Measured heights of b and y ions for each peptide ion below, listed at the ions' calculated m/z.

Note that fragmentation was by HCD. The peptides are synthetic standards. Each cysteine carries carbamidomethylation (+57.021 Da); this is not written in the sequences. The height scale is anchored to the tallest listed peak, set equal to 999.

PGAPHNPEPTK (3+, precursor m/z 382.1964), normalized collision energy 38
147.113	407	y1
155.081	258	b2
226.119	539	b3
230.619	445	b5++
248.160	359	y2
286.158	32	y5++
287.640	339	b6++
323.171	334	b4
336.167	66	b7++
345.213	999	y3
400.688	43	b8++
411.709	59	y7++
460.230	228	b5
460.235	228	y8++
474.256	49	y4
571.309	192	y5
574.273	83	b6
685.352	74	y6
800.369	18	b8

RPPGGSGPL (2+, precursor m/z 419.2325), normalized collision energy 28
132.102	6	y1
229.155	334	y2
254.161	37	b2
276.648	8	b6++
286.176	60	y3
305.159	94	b7++
351.214	5	b3
353.685	149	b8++
373.208	6	y4
408.235	13	b4
465.257	37	b5
552.289	97	b6
584.304	19	y7
609.310	999	b7

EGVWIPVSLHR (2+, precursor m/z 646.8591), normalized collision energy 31
175.119	34	y1
187.071	56	b2
286.140	92	b3
312.178	7	y2
354.711	55	y6++
411.253	9	y7++
472.219	126	b4
512.294	37	y4
585.303	55	b5
611.362	18	y5
708.415	999	y6
821.499	157	y7
1007.578	126	y8

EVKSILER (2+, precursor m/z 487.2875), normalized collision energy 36
175.119	240	y1
229.118	11	b2
304.162	66	y2
357.213	13	b3
373.232	88	y6++
417.246	199	y3
422.766	13	y7++
444.245	5	b4
530.330	246	y4
617.362	999	y5
745.457	358	y6
844.525	9	y7

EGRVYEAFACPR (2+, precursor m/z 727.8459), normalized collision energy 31
272.172	152	y2
343.172	204	b3
432.202	85	y3
476.730	39	b8++
503.239	79	y4
605.304	57	b5
634.814	42	y10++
650.308	126	y5
663.325	999	y11++
721.345	405	y6
734.347	169	b6
805.384	76	b7
850.388	224	y7
952.452	75	b8
1013.451	358	y8
1023.489	237	b9
1112.519	244	y9
1183.520	191	b10

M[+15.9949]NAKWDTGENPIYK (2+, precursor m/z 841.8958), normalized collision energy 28
147.113	182	y1
262.086	641	b2
310.176	828	y2
333.123	670	b3
461.218	178	b4
520.313	615	y4
525.221	36	b9++
582.243	552	b10++
630.769	342	b11++
634.356	279	y5
647.297	242	b5
675.838	162	y11++
687.311	112	b12++
711.357	252	y12++
762.324	254	b6
768.378	91	y13++
820.420	219	y7
863.372	40	b7
921.468	530	y8
1036.495	641	y9
1049.436	152	b9
1163.479	563	b10
1222.574	999	y10
1350.669	295	y11
1373.615	201	b12
1421.706	42	y12

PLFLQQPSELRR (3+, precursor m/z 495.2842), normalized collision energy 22
175.119	7	y1
211.144	161	b2
222.656	9	y3++
358.213	44	b3
379.219	17	y6++
443.249	28	y7++
444.304	5	y3
471.297	15	b4
507.278	100	y8++
563.820	180	y9++
599.355	7	b5
637.354	999	y10++
655.367	5	b11++
693.896	250	y11++
727.414	4	b6
757.432	4	y6

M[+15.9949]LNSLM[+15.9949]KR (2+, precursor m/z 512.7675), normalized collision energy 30
175.119	240	y1
261.127	311	b2
303.214	83	y2
325.686	23	y5++
375.170	114	b3
382.708	185	y6++
439.250	137	y7++
450.249	108	y3
462.202	22	b4
563.333	137	y4
650.365	435	y5
764.408	999	y6
850.416	23	b7
877.492	131	y7